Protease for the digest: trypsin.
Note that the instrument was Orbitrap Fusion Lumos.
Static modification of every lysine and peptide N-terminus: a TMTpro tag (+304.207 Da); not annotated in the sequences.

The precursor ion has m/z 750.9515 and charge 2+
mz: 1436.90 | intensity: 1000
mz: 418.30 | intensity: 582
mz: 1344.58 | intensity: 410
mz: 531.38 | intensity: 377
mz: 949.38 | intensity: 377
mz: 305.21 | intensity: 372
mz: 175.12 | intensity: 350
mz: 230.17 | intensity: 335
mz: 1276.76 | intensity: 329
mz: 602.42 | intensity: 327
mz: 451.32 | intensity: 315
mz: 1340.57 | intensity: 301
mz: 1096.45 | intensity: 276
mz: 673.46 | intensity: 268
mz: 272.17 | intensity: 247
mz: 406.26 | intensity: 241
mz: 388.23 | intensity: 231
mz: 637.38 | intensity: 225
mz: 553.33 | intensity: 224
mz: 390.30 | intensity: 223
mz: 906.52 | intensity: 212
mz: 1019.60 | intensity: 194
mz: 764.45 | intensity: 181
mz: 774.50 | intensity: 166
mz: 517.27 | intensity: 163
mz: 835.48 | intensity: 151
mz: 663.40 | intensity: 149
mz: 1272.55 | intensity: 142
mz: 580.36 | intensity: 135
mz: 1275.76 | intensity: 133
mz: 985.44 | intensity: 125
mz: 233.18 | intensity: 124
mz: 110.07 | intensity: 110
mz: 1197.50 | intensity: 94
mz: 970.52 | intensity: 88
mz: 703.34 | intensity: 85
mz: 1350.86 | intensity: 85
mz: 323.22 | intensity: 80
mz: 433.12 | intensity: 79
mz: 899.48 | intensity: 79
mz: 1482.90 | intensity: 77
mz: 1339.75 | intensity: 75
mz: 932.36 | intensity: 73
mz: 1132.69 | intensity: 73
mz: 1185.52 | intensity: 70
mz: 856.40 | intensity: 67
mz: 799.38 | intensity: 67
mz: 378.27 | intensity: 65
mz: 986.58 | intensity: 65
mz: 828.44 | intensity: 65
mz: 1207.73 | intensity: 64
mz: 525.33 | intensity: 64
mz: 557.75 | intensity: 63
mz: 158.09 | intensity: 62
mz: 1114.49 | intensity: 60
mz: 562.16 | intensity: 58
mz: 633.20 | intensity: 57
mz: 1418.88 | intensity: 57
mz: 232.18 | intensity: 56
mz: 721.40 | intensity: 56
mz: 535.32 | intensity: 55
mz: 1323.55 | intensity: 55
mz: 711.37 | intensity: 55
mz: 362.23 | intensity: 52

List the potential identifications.
1. LLAATM(+15.99)EK 0.99

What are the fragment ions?
tag ion (305.21) | a1+ (390.30) | b1+ (418.30) | y1+ (451.32) | b2+ (531.38) | y2+ (580.36) | b3+ (602.42) | y3-CH4SO+ (663.40) | b4+ (673.46) | y4-CH4SO+ (764.45) | b5+ (774.50) | y4+ (828.44) | y5-CH4SO+ (835.48) | y5+ (899.48) | y6-CH4SO+ (906.52) | y6+ (970.52) | b7-CH4SO+ (986.58) | y7-CH4SO+ (1019.60)